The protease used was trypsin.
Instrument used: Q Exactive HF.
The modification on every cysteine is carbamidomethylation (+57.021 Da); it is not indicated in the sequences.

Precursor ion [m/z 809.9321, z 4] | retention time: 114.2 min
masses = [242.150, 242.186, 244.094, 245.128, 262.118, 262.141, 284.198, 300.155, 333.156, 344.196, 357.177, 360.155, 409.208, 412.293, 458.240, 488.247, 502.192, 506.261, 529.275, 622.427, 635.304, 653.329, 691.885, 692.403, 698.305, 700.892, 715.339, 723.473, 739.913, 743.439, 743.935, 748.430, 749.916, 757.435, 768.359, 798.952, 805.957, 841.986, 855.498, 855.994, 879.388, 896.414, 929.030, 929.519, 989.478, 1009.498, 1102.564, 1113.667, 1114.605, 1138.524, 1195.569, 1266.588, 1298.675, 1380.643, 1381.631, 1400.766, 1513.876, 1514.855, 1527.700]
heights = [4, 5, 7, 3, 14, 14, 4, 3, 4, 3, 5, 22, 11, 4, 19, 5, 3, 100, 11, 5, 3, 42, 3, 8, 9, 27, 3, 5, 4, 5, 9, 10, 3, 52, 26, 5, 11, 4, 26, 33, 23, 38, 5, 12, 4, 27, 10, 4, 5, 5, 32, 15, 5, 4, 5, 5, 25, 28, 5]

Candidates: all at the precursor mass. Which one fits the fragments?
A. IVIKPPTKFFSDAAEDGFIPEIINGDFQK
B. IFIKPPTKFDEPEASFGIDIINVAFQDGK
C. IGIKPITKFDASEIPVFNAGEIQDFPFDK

C
Matched fragment ions of the b and y series: 0 for A, 0 for B and 25 for C.

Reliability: highly likely, 90%
Peak annotations: 262.141: y2, 409.208: y3, 506.261: y4, 653.329: y5, 768.359: y6, 896.414: y7, 1009.498: y8, 1138.524: y9, 1195.569: y10, 1266.588: y11, 1380.643: y12, 1527.700: y13, 284.198: b3, 412.293: b4, 622.427: b6, 723.473: b7, 1113.667: b10, 1400.766: b13, 700.892: b13^2+, 1513.876: b14, 757.435: b14^2+, 805.957: b15^2+, 855.498: b16^2+, 929.030: b17^2+, 1114.605: b21^2+, 488.247: y4-H2O, 879.388: y7-NH3, 691.885: b13-H2O^2+, 748.430: b14-H2O^2+, 242.150: internal IQ, 242.186: internal IK, 244.094: internal QD, 245.128: internal FP, 262.118: internal FN, 300.155: internal GEI, 333.156: internal FNA, 344.196: internal PVF, 357.177: internal IQD, 360.155: internal DFP, 458.240: internal PVFN, 529.275: internal PVFNA, 855.994: b16^2+ M+1